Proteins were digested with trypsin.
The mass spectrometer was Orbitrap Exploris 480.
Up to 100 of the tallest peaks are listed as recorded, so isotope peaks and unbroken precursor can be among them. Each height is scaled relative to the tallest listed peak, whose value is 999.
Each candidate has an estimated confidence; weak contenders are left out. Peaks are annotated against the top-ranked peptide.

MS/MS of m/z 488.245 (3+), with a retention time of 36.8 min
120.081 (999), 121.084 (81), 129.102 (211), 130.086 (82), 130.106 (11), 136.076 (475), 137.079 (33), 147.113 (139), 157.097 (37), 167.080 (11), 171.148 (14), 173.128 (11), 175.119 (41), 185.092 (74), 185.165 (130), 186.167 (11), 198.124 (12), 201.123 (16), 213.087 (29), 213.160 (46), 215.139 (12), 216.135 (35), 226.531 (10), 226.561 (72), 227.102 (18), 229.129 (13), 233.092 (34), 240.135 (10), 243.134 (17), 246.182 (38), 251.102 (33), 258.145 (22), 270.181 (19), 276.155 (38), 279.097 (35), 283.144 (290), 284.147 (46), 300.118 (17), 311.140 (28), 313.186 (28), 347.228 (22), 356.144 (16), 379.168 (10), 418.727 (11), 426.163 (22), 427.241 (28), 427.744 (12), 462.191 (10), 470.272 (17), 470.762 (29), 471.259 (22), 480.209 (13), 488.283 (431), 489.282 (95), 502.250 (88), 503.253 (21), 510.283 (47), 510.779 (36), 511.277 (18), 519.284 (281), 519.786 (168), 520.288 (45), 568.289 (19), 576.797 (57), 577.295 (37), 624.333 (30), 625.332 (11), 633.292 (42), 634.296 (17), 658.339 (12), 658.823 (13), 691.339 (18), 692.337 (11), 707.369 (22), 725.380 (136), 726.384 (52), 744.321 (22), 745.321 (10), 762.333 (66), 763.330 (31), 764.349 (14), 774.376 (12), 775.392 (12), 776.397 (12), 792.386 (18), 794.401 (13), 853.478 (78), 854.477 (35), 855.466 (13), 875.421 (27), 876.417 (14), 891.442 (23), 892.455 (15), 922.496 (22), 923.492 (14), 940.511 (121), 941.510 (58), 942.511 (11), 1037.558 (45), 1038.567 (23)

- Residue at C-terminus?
  Residue: lysine (K).

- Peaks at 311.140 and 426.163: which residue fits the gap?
  The gap comes to 115.023. The residue that fits is aspartate (D), residue mass 115.027.

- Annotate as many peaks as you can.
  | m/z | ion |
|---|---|
| 147.113 | y1 +K |
| 246.182 | y2 +V |
| 347.228 | y3 +T |
| 510.283 | y4 +Y |
| 624.333 | y5 +N |
| 725.380 | y6 +T |
| 853.478 | y7 +K |
| 427.241 | y7++ |
| 940.511 | y8 +S |
| 470.762 | y8++ |
| 1037.558 | y9 +P |
| 519.284 | y9++ |
| 576.797 | y10++ +D |
| 658.339 | y11++ +Y |
| 311.140 | b2 +FY |
| 426.163 | b3 +D |
| 658.823 | b11++ |
| 129.102 | y1-H2O |
| 130.086 | y1-NH3 |
| 707.369 | y6-H2O |
| 418.727 | y7-NH3++ |
| 922.496 | y8-H2O |
| 568.289 | y10-NH3++ |
| 283.144 | a2 |
| 157.097 | int(PS-CO) |
| 167.080 | int(PS-H2O) |
| 173.128 | int(TV-CO) |
| 185.092 | int(PS) |
| 198.124 | int(SK-H2O) |
| 201.123 | int(TV) |
| 213.087 | int(DP) |
| 216.135 | int(SK) |
| 251.102 | int(YD-CO) |
| 279.097 | int(YD) |
| 300.118 | int(DPS) |
| 313.186 | int(PSK) |
| 480.209 | int(TNYT) |
| 691.339 | int(PSKTNY) |
| 120.081 | Imm-F |
| 136.076 | Imm-Y |
| 121.084 | Imm-F M+1 |
| 130.106 | y1-H2O M+1 |
| 137.079 | Imm-Y M+1 |
| 284.147 | a2 M+1 |
| 427.744 | y7++ M+1 |
| 519.786 | y9++ M+1 |
| 520.288 | y9++ M+2 |
| 577.295 | y10++ M+1 |
| 625.332 | y5 M+1 |
| 692.337 | int(PSKTNY) M+1 |
| 726.384 | y6 M+1 |
| 854.477 | y7 M+1 |
| 923.492 | y8-H2O M+1 |
| 941.510 | y8 M+1 |
| 942.511 | y8 M+2 |
| 1038.567 | y9 M+1 |

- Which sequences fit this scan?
  FYDPSKTNYTVK
Estimated confidence: firm

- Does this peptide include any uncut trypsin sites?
  1 missed, following K6.

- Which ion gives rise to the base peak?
  The peak at m/z 120.081 is assigned to Imm-F, which represents the immonium ion of phenylalanine.